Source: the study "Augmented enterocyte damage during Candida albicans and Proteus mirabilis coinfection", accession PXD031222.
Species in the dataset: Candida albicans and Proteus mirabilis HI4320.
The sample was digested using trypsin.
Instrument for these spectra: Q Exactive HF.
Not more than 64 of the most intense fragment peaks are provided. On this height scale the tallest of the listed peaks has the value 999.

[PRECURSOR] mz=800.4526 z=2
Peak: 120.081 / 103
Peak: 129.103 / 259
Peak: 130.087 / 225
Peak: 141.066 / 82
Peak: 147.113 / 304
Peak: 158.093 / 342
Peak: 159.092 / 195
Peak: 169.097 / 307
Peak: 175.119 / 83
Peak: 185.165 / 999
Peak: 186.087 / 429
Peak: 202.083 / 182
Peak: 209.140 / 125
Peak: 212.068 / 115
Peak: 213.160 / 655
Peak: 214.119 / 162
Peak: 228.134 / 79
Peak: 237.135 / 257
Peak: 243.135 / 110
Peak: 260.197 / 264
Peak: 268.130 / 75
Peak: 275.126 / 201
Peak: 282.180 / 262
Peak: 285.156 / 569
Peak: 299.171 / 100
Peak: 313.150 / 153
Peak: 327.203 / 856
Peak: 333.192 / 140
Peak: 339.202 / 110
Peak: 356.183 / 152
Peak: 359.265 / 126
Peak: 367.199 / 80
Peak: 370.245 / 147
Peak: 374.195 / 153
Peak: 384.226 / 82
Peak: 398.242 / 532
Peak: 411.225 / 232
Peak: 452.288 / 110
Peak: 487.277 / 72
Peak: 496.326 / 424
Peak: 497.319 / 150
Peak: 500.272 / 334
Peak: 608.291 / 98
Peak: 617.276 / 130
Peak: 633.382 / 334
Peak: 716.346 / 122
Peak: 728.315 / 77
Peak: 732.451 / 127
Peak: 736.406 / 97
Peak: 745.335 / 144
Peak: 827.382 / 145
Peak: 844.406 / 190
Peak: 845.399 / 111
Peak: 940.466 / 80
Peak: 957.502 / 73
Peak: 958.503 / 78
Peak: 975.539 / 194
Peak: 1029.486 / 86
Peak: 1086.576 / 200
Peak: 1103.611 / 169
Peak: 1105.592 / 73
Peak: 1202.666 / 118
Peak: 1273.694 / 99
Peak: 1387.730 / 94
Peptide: LVNAVQNEVHHVLK, probability 99%
PTMs: none
Elemental formula: C71H118N22O20
Calculated monoisotopic mass: 1598.8893 Da
Precursor mass error: +0.9 ppm
Backbone bonds with an ion: 10 of 13
Source protein: RNA polymerase-associated protein RapA (rapA, B4F2H6)
Species: Proteus mirabilis
Order not fixed by the main ion series: L1-V2, V5-Q6, N7-E8
Fragment matches: 147.113 y1 +K | 260.197 y2 +L | 359.265 y3 +V | 496.326 y4 +H | 633.382 y5 +H | 732.451 y6 +V | 975.539 y8 +NE | 1202.666 y10 +VQ | 1273.694 y11 +A | 1387.730 y12 +N | 213.160 b2 +LV | 327.203 b3 +N | 398.242 b4 +A | 129.103 y1-18 | 130.087 y1-17 | 958.503 y8-17 | 1086.576 b10-18 | 185.165 a2 | 370.245 a4 | 158.093 internal-NA-28 | 186.087 internal-NA | 209.140 internal-VH-28 | 214.119 internal-VN | 228.134 internal-VQ | 237.135 internal-VH | 275.126 internal-HH | 285.156 internal-VNA | 299.171 internal-AVQ | 374.195 internal-VHH | 384.226 internal-VNAV | 487.277 internal-HHVL